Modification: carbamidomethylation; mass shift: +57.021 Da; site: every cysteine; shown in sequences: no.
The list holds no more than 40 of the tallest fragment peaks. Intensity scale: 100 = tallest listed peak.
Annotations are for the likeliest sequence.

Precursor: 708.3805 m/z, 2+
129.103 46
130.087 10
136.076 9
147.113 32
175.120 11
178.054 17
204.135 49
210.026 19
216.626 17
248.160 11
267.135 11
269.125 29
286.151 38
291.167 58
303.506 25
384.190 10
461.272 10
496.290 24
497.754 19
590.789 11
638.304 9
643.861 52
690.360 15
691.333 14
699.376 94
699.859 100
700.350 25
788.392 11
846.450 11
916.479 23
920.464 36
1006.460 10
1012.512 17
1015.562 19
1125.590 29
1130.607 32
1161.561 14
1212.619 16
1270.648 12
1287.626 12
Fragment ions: 147.113: y1 +K, 204.135: y2 +G, 291.167: y3 +S, 461.272: y5 +GL, 920.464: y10, 1130.607: y12 +PI, 643.861: y13(2+) +R, 286.151: b2 +Q[+0.9840]R, 496.290: b4 +PI, 1012.512: b10, 1125.590: b11 +L, 1212.619: b12 +S, 129.103: y1-H2O, 130.087: y1-NH3, 269.125: b2-NH3, 497.754: b10-H2O(2+), 699.376: parent-H2O(2+), 699.859: parent-NH3(2+)
Potential peptides:
#1 Q[+0.9840]RPIPSSTSGLSGK | 0.99
Share of listed intensity explained: 69%
Source protein: Gfo/Idh/MocA family oxidoreductase (KB449_19400, A0ABT6TK90)
Residues whose order the peaks leave open: P3-I4, P5-S9

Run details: Source organism: Cohnella sp. The proteins had been digested by trypsin. Which instrument and fragmentation? Q Exactive HF and HCD.